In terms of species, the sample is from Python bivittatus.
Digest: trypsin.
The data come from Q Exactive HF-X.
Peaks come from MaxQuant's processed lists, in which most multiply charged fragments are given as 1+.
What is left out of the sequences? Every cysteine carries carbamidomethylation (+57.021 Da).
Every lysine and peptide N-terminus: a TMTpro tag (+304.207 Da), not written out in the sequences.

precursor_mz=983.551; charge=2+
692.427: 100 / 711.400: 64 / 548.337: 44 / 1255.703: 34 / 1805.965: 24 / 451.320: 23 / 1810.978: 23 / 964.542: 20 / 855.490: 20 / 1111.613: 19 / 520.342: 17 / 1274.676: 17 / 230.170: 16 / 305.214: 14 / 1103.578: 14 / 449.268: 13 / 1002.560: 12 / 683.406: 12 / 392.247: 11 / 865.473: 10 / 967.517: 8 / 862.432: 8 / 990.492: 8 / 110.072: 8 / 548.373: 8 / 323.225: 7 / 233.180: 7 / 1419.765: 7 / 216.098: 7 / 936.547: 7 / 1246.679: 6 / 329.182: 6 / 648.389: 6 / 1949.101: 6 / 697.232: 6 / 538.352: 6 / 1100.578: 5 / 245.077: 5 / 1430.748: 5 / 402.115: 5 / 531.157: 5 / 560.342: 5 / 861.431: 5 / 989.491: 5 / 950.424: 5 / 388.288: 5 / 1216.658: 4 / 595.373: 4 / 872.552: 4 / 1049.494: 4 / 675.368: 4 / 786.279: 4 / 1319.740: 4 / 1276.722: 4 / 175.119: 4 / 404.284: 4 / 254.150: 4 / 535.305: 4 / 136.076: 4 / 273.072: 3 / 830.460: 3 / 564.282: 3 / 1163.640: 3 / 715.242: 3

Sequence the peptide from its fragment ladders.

The 2+ precursor ion, m/z 983.551, has neutral mass 1965.087 Da.

With water plus a proton (19.018) as the starting point, the y ladder from the C-terminus reads:
y1 451.320: +432.302 = K(+304.21)
y2 538.352: +87.032 = S
y3 595.373: +57.021 = G
y4 692.427: +97.054 = P
y5 855.490: +163.063 = Y
y6 1002.560: +147.070 = F
y? 1255.703: +253.143 = a gap that could be P + R
Last y ion to whole peptide (MH+): 710.39 = a gap, not read here

b-ion series, N-terminus onward, starting at 1.007 (a proton):
b1 392.247: +391.240 = S with the terminal +304.21
b2 449.268: +57.021 = G
b3 548.337: +99.069 = V
b4 711.400: +163.063 = Y
b6 865.473: +154.073 = a gap that could be G + P
b7 964.542: +99.069 = V
b8 1111.613: +147.071 = F
b9 1274.676: +163.063 = Y

What the steps support is SGVY[154.073]VFYPGSK; they leave the rest open.

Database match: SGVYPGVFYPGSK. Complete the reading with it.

Gap 154.073 -> PG (154.074)
The whole peptide comes to 1965.086 Da, against 1965.087 measured.

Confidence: 99%
Ions assigned:
- y1, 451.320
- y2, 538.352
- y3, 595.373
- y4, 692.427
- y5, 855.490
- y6, 1002.560
- y9, 1255.703
- b1, 392.247
- b2, 449.268
- b3, 548.337
- b4, 711.400
- b6, 865.473
- b7, 964.542
- b8, 1111.613
- b9, 1274.676
- a3, 520.342
- a4, 683.406
- a7, 936.547
- a9, 1246.679
- PGV internal, 254.150
- PGVFY internal, 564.282
- Y immonium, 136.076
- tag ion, 305.214